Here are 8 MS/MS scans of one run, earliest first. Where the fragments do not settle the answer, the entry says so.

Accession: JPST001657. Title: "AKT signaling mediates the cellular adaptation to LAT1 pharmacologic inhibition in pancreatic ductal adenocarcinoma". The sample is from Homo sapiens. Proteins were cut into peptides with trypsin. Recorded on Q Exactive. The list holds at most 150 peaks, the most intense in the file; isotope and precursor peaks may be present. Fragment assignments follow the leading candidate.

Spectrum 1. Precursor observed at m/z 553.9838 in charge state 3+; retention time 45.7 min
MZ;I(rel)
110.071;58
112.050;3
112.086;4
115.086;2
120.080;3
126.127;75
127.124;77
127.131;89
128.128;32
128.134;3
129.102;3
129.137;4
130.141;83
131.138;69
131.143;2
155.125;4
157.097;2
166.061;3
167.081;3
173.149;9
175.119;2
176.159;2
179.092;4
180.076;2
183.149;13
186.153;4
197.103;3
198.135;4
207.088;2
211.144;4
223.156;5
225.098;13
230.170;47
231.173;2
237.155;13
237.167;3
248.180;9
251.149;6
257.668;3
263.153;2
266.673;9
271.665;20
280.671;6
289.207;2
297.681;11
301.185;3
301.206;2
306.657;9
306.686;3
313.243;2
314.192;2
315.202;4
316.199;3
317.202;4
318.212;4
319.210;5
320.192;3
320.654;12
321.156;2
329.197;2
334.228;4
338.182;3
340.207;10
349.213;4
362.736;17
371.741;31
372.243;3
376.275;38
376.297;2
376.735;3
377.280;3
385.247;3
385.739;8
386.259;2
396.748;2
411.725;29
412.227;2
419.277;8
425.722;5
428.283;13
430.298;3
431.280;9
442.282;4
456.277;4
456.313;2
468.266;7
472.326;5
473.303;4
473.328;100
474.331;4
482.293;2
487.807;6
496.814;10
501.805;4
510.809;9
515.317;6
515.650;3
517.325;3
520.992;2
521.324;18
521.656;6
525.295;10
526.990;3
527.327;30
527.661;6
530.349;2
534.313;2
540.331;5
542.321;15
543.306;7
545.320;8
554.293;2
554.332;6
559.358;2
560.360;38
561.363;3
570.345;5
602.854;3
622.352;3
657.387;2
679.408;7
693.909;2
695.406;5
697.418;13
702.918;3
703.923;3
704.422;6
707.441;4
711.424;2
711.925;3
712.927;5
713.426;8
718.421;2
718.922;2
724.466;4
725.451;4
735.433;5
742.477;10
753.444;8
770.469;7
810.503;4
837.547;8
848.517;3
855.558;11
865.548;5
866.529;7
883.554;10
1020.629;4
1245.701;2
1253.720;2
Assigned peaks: y1 +K[TMT6plex] 376.275; y2 +P 473.328; y2²⁺ 237.167; y3 +S 560.360; y4 +H 697.418; y4²⁺ 349.213; y5 +I 810.503; b1 +[TMT6plex]-S 317.202; b2 +R 473.303; b2²⁺ 237.155; b3²⁺ +S[Phospho] 320.654; b5²⁺ +PI 425.722; y4-H2O 679.408; y4-H2O²⁺ 340.207; y5-H2O²⁺ 396.748; b2-NH3 456.277; b3-H3PO4 542.321; b3-H3PO4²⁺ 271.665; b4-H3PO4²⁺ 320.192; b5-H3PO4²⁺ 376.735; b6-H3PO4 865.548; b7-H3PO4²⁺ 501.805; b8-H3PO4²⁺ 545.320; a1 289.207; precursor-H3PO4³⁺ 521.324; int. PI-CO 183.149; int. HS-CO 197.103; int. HS-H2O 207.088; int. PI 211.144; int. IH-CO 223.156; int. HS 225.098; int. IH 251.149; int. IHS 338.182; immonium H 110.071; immonium R-NH3 112.086; tag ion 230.170; tag reporter 126.127; tag reporter 127.124; tag reporter 127.131; tag reporter 128.128; tag reporter 128.134; tag reporter 129.137; tag reporter 130.141; tag reporter 131.138; tag reporter 131.143; tag ion M+1 231.173; b3²⁺ M+1 321.156; y1 M+1 377.280; y2 M+1 474.331; precursor-H3PO4³⁺ M+1 521.656; y3 M+1 561.363
Proposed peptide: [TMT6plex]-SRS[Phospho]PIIHSPK[TMT6plex]
Match confidence: confident, 99%
Lower-ranked matches: none close
Bonds covered: 8 of 9
From protein: Pre-mRNA cleavage complex 2 protein Pcf11 (PCF11, O94913)

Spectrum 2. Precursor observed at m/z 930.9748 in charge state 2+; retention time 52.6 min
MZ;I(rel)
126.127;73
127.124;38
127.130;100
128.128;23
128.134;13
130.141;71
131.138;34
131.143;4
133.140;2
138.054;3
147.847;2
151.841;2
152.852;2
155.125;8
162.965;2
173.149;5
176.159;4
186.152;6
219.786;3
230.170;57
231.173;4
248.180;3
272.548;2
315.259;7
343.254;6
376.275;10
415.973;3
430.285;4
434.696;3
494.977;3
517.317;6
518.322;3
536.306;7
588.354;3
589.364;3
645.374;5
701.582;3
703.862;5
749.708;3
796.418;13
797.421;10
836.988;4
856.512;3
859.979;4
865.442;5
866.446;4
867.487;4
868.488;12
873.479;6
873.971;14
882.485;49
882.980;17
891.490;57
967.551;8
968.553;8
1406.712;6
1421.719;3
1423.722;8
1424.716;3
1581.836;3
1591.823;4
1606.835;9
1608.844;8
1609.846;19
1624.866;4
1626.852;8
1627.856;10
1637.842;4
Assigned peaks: y1 +K[TMT6plex] 376.275; y2 +C[Carbamidomethyl] 536.306; y4 +PY 796.418; b1 +[TMT6plex]-L 343.254; b2 +S 430.285; b3 +S 517.317; b4 +A 588.354; b5 +G 645.374; y5-H3PO4 865.442; b8-H3PO4 967.551; a1 315.259; tag ion 230.170; tag reporter 126.127; tag reporter 127.124; tag reporter 127.130; tag reporter 128.128; tag reporter 128.134; tag reporter 130.141; tag reporter 131.138; tag reporter 131.143; tag ion M+1 231.173; b3 M+1 518.322; y4 M+1 797.421; y5-H3PO4 M+1 866.446; b8-H3PO4 M+1 968.553
Proposed peptide: [TMT6plex]-LSSAGPRS[Phospho]PYC[Carbamidomethyl]K[TMT6plex]
Match confidence: confident, 99%
Lower-ranked matches: none close
Bonds covered: 8 of 11
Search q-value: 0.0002
From protein: ATPase family AAA domain-containing protein 2 (ATAD2, Q6PL18)

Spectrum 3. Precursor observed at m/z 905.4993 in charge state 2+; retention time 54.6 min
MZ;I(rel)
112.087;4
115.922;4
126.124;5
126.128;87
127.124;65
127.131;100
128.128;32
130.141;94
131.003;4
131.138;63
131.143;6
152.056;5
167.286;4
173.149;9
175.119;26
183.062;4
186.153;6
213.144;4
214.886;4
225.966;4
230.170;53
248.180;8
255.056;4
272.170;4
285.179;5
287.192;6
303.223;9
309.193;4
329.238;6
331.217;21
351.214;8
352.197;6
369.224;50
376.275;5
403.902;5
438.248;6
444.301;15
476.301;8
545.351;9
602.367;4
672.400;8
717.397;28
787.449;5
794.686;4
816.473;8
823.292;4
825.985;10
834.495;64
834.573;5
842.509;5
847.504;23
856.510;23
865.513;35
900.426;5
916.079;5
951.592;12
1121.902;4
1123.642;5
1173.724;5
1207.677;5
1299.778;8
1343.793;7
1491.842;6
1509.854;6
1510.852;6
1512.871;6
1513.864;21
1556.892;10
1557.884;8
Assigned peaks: y1 +R 175.119; y2 +P 272.170; y3 +P 369.224; b1 +[TMT6plex]-T 331.217; b2 +L 444.301; b3 +T 545.351; b4 +G 602.367; b5 +D 717.397; b6 +V 816.473; b7 +K[TMT6plex] 1173.724; y3-H2O 351.214; y3-NH3 352.197; y4-H3PO4 438.248; b9-H3PO4 1343.793; b9-H3PO4²⁺ 672.400; a1 303.223; precursor-H3PO4²⁺ 856.510; immonium R-NH3 112.087; tag ion 230.170; tag reporter 126.124; tag reporter 126.128; tag reporter 127.124; tag reporter 127.131; tag reporter 128.128; tag reporter 130.141; tag reporter 131.138; tag reporter 131.143
Proposed peptide: [TMT6plex]-TLTGDVK[TMT6plex]TS[Phospho]PPR
Match confidence: confident, 98%
Lower-ranked matches: none close
Bonds covered: 10 of 11
From protein: AKT-interacting protein (AKTIP, Q9H8T0)

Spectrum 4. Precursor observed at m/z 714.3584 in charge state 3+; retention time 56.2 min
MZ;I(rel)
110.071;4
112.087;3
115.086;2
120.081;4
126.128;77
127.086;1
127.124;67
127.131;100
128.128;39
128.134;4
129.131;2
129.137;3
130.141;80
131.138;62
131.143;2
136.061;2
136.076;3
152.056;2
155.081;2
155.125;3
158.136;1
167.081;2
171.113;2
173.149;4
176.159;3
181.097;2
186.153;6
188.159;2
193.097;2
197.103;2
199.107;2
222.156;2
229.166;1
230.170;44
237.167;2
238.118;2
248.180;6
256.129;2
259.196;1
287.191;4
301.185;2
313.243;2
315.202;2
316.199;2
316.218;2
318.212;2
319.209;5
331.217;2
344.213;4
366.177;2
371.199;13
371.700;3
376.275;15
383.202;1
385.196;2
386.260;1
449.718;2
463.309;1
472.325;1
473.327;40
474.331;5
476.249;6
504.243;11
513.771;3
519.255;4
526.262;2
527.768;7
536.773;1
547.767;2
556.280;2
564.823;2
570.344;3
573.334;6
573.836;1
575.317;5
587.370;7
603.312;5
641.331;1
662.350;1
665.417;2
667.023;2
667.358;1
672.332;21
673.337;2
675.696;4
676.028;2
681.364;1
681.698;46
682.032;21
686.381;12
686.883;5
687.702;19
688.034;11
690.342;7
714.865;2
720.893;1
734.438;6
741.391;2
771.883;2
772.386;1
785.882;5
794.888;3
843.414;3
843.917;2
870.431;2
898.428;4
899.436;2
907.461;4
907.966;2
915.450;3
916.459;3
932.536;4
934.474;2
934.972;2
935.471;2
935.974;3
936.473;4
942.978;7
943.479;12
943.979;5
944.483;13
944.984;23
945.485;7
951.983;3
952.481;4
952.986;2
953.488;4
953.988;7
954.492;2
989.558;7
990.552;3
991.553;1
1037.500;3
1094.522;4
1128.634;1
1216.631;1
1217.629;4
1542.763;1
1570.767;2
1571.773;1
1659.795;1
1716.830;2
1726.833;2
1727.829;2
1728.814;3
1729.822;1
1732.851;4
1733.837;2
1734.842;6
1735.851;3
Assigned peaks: y1 +K[TMT6plex] 376.275; y2 +P 473.327; y2²⁺ 237.167; y3 +N 587.370; y4 +F 734.438; y6 +PT 932.536; y7 +G 989.558; y8²⁺ +R 573.334; y10²⁺ +PE 686.381; b1 +[TMT6plex]-G 287.191; b2 +G 344.213; b3 +C[Carbamidomethyl] 504.243; b4 +V 603.312; y3-NH3 570.344; y8-NH3 1128.634; y8-NH3²⁺ 564.823; y11-H3PO4²⁺ 720.893; b5-H3PO4 672.332; b7-H3PO4 898.428; b8-H3PO4²⁺ 527.768; b9-H3PO4²⁺ 556.280; b13-H3PO4 1570.767; b13-H3PO4²⁺ 785.882; a1 259.196; a2 316.218; a3 476.249; a4 575.317; precursor-H3PO4³⁺ 681.698; int. GP-CO 127.086; int. GP 155.081; int. PT-CO 171.113; int. PT-H2O 181.097; int. PT 199.107; int. GPT-H2O 238.118; int. GPT 256.129; int. PER 383.202; immonium R-NH3 112.087; immonium F 120.081; tag ion 230.170; tag reporter 126.128; tag reporter 127.124; tag reporter 127.131; tag reporter 128.128; tag reporter 128.134; tag reporter 129.131; tag reporter 129.137; tag reporter 130.141; tag reporter 131.138; tag reporter 131.143; y2 M+1 474.331; y8²⁺ M+1 573.836; b5-H3PO4 M+1 673.337; precursor-H3PO4³⁺ M+1 682.032; y10²⁺ M+1 686.883; b7-H3PO4 M+1 899.436; b13-H3PO4 M+1 1571.773
Proposed peptide: [TMT6plex]-GGC[Carbamidomethyl]VS[Phospho]PERGPTFNPK[TMT6plex]
Match confidence: confident, 99%
Lower-ranked matches: none close
Bonds covered: 12 of 14
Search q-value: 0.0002
From protein: Zinc finger protein 777 (ZNF777, Q9ULD5)

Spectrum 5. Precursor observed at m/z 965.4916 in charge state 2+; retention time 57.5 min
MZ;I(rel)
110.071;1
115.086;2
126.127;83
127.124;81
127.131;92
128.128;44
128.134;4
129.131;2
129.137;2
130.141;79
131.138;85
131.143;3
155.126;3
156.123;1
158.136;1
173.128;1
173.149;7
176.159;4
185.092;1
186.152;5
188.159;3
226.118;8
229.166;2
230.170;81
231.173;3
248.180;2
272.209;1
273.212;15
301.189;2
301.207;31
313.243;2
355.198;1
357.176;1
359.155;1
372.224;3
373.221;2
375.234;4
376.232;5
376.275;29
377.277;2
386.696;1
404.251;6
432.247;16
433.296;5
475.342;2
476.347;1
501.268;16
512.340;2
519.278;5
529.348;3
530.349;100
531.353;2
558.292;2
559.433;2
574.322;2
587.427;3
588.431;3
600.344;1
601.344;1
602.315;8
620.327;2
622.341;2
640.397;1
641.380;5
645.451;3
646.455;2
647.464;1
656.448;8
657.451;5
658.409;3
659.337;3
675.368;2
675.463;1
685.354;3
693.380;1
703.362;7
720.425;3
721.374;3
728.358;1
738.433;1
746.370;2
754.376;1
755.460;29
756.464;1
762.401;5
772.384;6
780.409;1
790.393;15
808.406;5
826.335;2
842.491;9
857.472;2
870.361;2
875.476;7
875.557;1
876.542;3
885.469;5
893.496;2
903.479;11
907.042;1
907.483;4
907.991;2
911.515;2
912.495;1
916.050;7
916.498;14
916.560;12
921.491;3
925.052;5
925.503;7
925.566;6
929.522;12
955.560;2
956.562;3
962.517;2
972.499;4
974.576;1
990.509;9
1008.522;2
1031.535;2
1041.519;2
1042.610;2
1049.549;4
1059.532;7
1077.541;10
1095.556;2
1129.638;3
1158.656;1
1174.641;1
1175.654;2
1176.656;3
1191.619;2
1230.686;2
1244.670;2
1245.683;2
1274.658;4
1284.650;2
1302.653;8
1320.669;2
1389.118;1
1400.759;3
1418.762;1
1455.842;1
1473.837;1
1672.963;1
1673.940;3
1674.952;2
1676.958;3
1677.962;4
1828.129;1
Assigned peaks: y1 +K[TMT6plex] 376.275; y2 +G 433.296; y3 +P 530.349; y4 +Q 658.409; y5 +P 755.460; y6 +S 842.491; y7 +S 929.522; y8 +I 1042.610; y9 +S 1129.638; y10 +T 1230.686; b1 +[TMT6plex]-A 301.207; b2 +M 432.247; b3 +S 519.278; y3-H2O 512.340; y4-H2O 640.397; y4-NH3 641.380; y5-NH3 738.433; y7-H2O 911.515; y7-NH3 912.495; y12-H3PO4 1400.759; b3-H2O 501.268; b4-H3PO4 602.315; b5-H3PO4 703.362; b6-H3PO4 790.393; b6-H2O 870.361; b7-H3PO4 903.479; b8-H3PO4 990.509; b9-H3PO4 1077.541; b11-H3PO4 1302.653; a1 273.212; a2 404.251; precursor-H3PO4²⁺ 916.498; int. SP 185.092; int. PQ 226.118; tag ion 230.170; tag reporter 126.127; tag reporter 127.124; tag reporter 127.131; tag reporter 128.128; tag reporter 128.134; tag reporter 129.131; tag reporter 129.137; tag reporter 130.141; tag reporter 131.138; tag reporter 131.143; tag ion M+1 231.173; y1 M+1 377.277; y3 M+1 531.353; y5 M+1 756.464
Proposed peptide: [TMT6plex]-AMST[Phospho]TSISSPQPGK[TMT6plex]
Match confidence: unlikely, 35%
Lower-ranked matches: [TMT6plex]-AMSTT[Phospho]SISSPQPGK[TMT6plex] (unlikely, 30%); [TMT6plex]-AMSTTS[Phospho]ISSPQPGK[TMT6plex] (unlikely, 25%); [TMT6plex]-AMS[Phospho]TTSISSPQPGK[TMT6plex] (unlikely, 5%)
The peaks do not settle the modification site.
From protein: Drebrin-like protein (DBNL, Q9UJU6)

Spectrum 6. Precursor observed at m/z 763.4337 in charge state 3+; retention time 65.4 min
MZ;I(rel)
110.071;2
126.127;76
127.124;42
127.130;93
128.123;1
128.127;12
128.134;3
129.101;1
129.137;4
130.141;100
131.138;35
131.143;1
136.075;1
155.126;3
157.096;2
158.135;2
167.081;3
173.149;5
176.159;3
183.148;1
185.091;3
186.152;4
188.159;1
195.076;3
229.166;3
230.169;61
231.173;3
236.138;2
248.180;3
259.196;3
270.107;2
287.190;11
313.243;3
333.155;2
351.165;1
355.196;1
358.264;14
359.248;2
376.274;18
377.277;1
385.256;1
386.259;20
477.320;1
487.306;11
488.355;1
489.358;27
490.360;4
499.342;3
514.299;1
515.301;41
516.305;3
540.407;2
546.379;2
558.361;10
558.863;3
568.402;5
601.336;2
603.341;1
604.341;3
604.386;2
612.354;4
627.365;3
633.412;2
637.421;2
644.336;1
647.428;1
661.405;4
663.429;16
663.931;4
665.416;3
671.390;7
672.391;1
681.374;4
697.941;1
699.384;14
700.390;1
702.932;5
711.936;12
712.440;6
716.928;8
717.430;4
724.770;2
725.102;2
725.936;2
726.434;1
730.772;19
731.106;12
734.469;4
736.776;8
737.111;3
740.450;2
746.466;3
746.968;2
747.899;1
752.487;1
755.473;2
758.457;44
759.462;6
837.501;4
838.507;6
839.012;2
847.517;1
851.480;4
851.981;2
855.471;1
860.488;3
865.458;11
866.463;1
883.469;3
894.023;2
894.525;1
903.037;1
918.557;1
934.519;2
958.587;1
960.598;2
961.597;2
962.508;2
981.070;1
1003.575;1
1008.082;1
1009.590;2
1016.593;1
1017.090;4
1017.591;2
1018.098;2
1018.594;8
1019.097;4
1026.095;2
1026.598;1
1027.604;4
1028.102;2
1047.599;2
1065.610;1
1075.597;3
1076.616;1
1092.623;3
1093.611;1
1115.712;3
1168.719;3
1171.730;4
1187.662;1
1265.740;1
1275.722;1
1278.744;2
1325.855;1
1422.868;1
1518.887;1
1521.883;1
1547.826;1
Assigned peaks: y1 +K[TMT6plex] 376.274; y2 +I 489.358; y3 +D 604.386; y4 +G 661.405; y5 +P 758.457; y6 +K[TMT6plex] 1115.712; y6²⁺ 558.361; y8 +PI 1325.855; y8²⁺ 663.429; b1 +[TMT6plex]-G 287.190; b2 +V 386.259; b3 +E 515.301; b4 +P 612.354; b5 +S 699.384; y1-NH3 359.248; y5-H2O 740.450; y9-H3PO4²⁺ 697.941; y10-H3PO4²⁺ 746.466; y12-H3PO4²⁺ 838.507; y13-H3PO4²⁺ 903.037; b5-H2O 681.374; b7-H3PO4 865.458; b8-H3PO4 962.508; b9-H3PO4 1075.597; b10-H3PO4²⁺ 716.928; b13-H3PO4²⁺ 851.480; a1 259.196; a2 358.264; a3 487.306; a5 671.390; precursor-H3PO4³⁺ 730.772; int. PS-CO 157.096; int. PS-H2O 167.081; int. PS 185.091; int. PGD 270.107; int. PIK[TMT6plex] 568.402; int. K[TMT6plex]PGD 627.365; int. PIK[TMT6plex]PGD 837.501; tag ion 230.169; tag reporter 126.127; tag reporter 127.124; tag reporter 127.130; tag reporter 128.123; tag reporter 128.127; tag reporter 128.134; tag reporter 129.137; tag reporter 130.141; tag reporter 131.138; tag reporter 131.143; tag ion M+1 231.173; y1 M+1 377.277; y2 M+1 490.360; b3 M+1 516.305; y6²⁺ M+1 558.863; y8²⁺ M+1 663.931; a5 M+1 672.391; b5 M+1 700.390; b10-H3PO4²⁺ M+1 717.430; precursor-H3PO4³⁺ M+1 731.106; y10-H3PO4²⁺ M+1 746.968; y5 M+1 759.462; y12-H3PO4²⁺ M+1 839.012; b13-H3PO4²⁺ M+1 851.981; b7-H3PO4 M+1 866.463
Proposed peptide: [TMT6plex]-GVEPSPS[Phospho]PIK[TMT6plex]PGDIK[TMT6plex]
Match confidence: confident, 98%
Lower-ranked matches: none close
Bonds covered: 12 of 14
From protein: Ubiquitin recognition factor in ER-associated degradation protein 1 (UFD1, Q92890)

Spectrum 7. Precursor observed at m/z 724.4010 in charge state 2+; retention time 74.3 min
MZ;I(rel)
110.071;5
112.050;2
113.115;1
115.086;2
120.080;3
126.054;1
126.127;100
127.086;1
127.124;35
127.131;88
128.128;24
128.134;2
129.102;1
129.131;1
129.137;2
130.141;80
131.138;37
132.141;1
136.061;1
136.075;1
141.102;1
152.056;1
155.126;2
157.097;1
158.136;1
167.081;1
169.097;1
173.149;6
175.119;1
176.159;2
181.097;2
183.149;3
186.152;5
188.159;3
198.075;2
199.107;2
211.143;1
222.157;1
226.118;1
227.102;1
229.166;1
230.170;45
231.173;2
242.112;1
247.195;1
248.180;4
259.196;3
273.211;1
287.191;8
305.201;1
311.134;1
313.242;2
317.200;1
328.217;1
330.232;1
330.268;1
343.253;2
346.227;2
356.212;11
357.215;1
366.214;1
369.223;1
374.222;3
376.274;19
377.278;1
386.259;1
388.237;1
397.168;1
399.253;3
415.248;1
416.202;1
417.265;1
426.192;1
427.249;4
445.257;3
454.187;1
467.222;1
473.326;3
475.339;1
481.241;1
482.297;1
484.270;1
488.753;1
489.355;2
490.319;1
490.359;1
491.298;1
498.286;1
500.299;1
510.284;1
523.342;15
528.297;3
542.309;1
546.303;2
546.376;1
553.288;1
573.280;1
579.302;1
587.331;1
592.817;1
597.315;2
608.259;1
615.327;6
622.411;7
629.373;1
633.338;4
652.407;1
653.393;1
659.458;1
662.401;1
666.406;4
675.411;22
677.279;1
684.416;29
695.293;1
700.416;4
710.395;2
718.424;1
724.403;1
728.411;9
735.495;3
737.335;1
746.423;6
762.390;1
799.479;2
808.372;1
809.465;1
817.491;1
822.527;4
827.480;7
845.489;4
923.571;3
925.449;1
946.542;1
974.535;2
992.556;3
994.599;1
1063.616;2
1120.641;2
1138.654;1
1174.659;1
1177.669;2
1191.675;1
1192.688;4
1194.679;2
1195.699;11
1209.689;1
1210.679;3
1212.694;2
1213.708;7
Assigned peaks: y1 +K[TMT6plex] 376.274; y2 +F 523.342; y3 +V 622.411; y4 +L 735.495; y5 +S 822.527; y6 +T 923.571; b1 +[TMT6plex]-G 287.191; b2 +S[Phospho] 454.187; b7 925.449; b2-H3PO4 356.212; b3-H3PO4 427.249; b4-H3PO4 528.297; b4-H2O 608.259; b5-H3PO4 615.327; b5-H2O 695.293; b6-H3PO4 728.411; b6-H2O 808.372; b7-H3PO4 827.480; a1 259.196; a2 426.192; precursor-H3PO4²⁺ 675.411; precursor²⁺ 724.403; immonium F 120.080; tag ion 230.170; tag reporter 126.127; tag reporter 127.124; tag reporter 127.131; tag reporter 128.128; tag reporter 128.134; tag reporter 129.131; tag reporter 129.137; tag reporter 130.141; tag reporter 131.138; tag reporter M+1 132.141; tag ion M+1 231.173; b2-H3PO4 M+1 357.215; y1 M+1 377.278
Proposed peptide: [TMT6plex]-GS[Phospho]ATSLVFK[TMT6plex]
Match confidence: probable, 85%
Lower-ranked matches: [TMT6plex]-GSAT[Phospho]SLVFK[TMT6plex] (unlikely, 10%)
The peaks do not settle the modification site.
Bonds covered: 8 of 8
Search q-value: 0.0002
From protein: Poly(ADP-ribose) glycohydrolase (PARG, Q86W56)

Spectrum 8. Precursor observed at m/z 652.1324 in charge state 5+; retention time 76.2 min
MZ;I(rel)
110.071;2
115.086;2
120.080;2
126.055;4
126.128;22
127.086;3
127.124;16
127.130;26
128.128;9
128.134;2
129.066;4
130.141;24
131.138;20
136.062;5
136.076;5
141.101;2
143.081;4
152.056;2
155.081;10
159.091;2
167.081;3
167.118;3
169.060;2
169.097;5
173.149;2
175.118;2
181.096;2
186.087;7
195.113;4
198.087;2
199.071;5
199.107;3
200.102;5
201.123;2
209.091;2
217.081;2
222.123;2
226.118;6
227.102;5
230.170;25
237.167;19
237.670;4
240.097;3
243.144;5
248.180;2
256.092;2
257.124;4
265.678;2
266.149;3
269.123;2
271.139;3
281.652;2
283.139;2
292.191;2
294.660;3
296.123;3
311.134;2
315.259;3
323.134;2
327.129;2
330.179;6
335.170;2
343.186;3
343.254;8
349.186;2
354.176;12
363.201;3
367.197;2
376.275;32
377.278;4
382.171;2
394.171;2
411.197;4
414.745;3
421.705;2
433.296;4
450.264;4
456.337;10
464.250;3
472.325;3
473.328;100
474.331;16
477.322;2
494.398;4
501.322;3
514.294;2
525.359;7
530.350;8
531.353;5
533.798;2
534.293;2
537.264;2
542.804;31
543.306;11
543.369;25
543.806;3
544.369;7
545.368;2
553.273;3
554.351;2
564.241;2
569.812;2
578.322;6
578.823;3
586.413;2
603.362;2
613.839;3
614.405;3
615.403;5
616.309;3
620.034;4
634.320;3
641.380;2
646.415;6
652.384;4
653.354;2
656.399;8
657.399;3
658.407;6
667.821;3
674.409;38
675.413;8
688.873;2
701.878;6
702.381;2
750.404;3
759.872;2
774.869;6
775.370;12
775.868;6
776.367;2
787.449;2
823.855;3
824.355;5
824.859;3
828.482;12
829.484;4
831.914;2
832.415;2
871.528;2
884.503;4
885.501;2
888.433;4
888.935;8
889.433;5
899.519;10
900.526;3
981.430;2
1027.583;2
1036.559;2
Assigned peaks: y1 +K[TMT6plex] 376.275; y2 +P 473.328; y2²⁺ 237.167; y4 +GQ 658.407; y5 +E 787.449; y6 +P 884.503; y12²⁺ 759.872; b1 +[TMT6plex]-L 343.254; b2 +L 456.337; b3 +S 543.369; b4 +M 674.409; b6 +PG 828.482; b7 +A 899.519; b8 +Q 1027.583; y4-NH3 641.380; b3-H2O 525.359; b4-H2O 656.399; a1 315.259; a4 646.415; a7 871.528; int. AA-CO 115.086; int. PG-CO 127.086; int. GA 129.066; int. PA-CO 141.101; int. AA 143.081; int. PG 155.081; int. PP-CO 167.118; int. PA 169.097; int. QG 186.087; int. PP 195.113; int. SE-H2O 199.071; int. EP-CO 199.107; int. AQ 200.102; int. LS 201.123; int. EP-H2O 209.091; int. SE 217.081; int. QP 226.118; int. EP 227.102; int. GAQ 257.124; int. PPA 266.149; int. GAAA 271.139; int. GQP 283.139; int. PGAQ 354.176; int. PPPA 363.201; int. PPAT 367.197; int. PGAQG 411.197; int. PPPAT 464.250; tag ion 230.170; tag reporter 126.128; tag reporter 127.124; tag reporter 127.130; tag reporter 128.128; tag reporter 128.134; tag reporter 130.141; tag reporter 131.138; y2²⁺ M+1 237.670; y1 M+1 377.278; y2 M+1 474.331; b3 M+1 544.369; b3 M+2 545.368; b4-H2O M+1 657.399; b4 M+1 675.413; b6 M+1 829.484; y6 M+1 885.501; b7 M+1 900.526
Proposed peptide: [TMT6plex]-LLSMPGAQGAAAAGSEPPPATTS[Phospho]PEGQPK[TMT6plex]
Match confidence: possible, 45%
Lower-ranked matches: [TMT6plex]-LLSMPGAQGAAAAGSEPPPAT[Phospho]TSPEGQPK[TMT6plex] (unlikely, 15%); [TMT6plex]-LLSMPGAQGAAAAGS[Phospho]EPPPATTSPEGQPK[TMT6plex] (unlikely, 15%); [TMT6plex]-LLSMPGAQGAAAAGSEPPPATT[Phospho]SPEGQPK[TMT6plex] (unlikely, 15%)
The peaks do not settle the modification site.
From protein: Histone-lysine N-methyltransferase EHMT2 (EHMT2, Q96KQ7)